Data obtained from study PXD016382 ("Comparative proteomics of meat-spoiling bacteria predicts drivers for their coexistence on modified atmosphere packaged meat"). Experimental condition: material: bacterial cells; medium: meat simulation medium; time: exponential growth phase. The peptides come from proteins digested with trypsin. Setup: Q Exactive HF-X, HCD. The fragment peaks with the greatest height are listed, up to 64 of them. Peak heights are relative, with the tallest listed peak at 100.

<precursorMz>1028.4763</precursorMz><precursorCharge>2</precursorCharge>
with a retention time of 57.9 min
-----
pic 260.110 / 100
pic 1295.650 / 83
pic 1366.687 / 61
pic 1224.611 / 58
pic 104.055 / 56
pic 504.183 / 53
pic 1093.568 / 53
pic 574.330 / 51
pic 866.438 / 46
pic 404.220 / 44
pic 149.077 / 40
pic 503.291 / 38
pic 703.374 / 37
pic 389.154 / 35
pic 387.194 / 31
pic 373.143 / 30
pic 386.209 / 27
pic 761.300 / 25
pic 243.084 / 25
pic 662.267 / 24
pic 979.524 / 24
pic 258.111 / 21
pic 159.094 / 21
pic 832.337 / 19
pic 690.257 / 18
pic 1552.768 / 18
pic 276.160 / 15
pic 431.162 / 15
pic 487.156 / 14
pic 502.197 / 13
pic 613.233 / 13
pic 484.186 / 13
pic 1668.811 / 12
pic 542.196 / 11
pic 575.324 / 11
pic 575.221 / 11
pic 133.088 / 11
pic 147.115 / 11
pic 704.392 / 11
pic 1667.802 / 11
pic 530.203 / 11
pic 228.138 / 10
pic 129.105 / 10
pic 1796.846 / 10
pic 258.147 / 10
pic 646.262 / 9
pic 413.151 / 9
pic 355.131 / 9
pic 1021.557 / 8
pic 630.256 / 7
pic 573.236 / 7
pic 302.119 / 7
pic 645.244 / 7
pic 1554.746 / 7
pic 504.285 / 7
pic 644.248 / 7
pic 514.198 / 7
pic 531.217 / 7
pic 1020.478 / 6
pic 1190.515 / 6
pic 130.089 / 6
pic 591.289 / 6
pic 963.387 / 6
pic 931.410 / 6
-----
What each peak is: y1 147.115; y2 276.160; y3 404.220; y4 503.291; y5 574.330; y6 703.374; y7 866.438; y8 979.524; y9 1093.568; y10 1224.611; y11 1295.650; y12 1366.687; y13 1552.768; y14 1667.802; y15 1796.846; b2 260.110; b3 389.154; b4 504.183; b6 761.300; b7 832.337; b8 963.387; b10 1190.515; y1-H2O 129.105; y1-NH3 130.089; y2-H2O 258.147; y3-H2O 386.209; y3-NH3 387.194; b2-NH3 243.084; b4-NH3 487.156; internal-NL 228.138; internal-QE 258.111; internal-DW 302.119; internal-QED-H2O 355.131; internal-QED 373.143; internal-EDW-H2O 413.151; internal-EDW 431.162; internal-EDWA 502.197; M immonium 104.055; W immonium 159.094; y14 13C 1668.811
Interpretation: MQEDWAAMNLYEAVQEK
Conf.: secure
Mods: none
Molecular formula: C89H134N22O30S2
Precursor error: +14.7 ppm
Explained intensity: 81%
Bonds covered: 15 of 16
Protein: Isoleucine--tRNA ligase (ileS, A0A1D2JR27)
Protein's organism: Brochothrix thermosphacta
Neutral mass: 2054.938 Da